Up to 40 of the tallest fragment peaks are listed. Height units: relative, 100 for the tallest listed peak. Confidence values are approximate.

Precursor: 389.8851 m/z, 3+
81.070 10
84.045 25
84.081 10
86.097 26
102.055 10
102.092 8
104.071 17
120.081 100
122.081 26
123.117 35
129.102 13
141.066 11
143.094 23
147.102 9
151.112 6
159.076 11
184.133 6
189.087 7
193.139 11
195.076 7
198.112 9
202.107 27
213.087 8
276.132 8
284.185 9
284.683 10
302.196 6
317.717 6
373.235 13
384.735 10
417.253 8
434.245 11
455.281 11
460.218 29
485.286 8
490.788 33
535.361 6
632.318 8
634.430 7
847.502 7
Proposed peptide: EEFQVFKKL
ID confidence: 90%
Runners-up: none
Modifications: none; Error: -0.1 ppm; Bonds covered: 3 of 8; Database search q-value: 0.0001; Source protein: Transcription termination factor 4, mitochondrial (MTERF4, Q7Z6M4); Residues: 311-319; Measured neutral mass: 1166.633 Da
Peak labels:
84.045	immonium E-H2O
84.081	immonium K-NH3
86.097	immonium L/I
102.055	a1
120.081	immonium F
317.717	y5 2+
373.235	y6-NH3 2+
455.281	y7 2+
535.361	y4
634.430	y5

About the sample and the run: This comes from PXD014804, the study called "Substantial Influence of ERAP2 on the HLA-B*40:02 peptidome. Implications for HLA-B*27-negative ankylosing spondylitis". The sample was obtained from Homo sapiens. Experimental condition: strain: HMy2.C1R transfected with HLA-B*40:02; material: B lymphoblastoid cells; extract: HLA class I-bound peptides (W6/32 immunoaffinity, acid elution). The peptides under study were measured in the absence of a protease digestion step. Instrument: Q Exactive, HCD.